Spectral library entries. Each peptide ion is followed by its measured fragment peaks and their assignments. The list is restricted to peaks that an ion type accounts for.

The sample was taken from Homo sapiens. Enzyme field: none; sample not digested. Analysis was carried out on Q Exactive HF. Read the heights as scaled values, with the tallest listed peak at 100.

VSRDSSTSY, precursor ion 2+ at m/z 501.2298
72.082 30 imm V
74.061 7 imm T
136.076 49 imm Y
159.113 5 a2
171.077 6 internal ST-H2O
182.081 100 y1
187.108 6 b2
189.087 6 internal ST
251.103 7 y2-H2O
269.113 49 y2
545.268 6 b5
604.304 4 a6
614.290 6 b6-H2O
632.301 16 b6
705.354 20 a7
715.338 27 b7-H2O
733.348 37 b7
792.385 19 a8
802.369 29 b8-H2O
820.380 40 b8
902.383 4 y8
Match confidence: high, 99%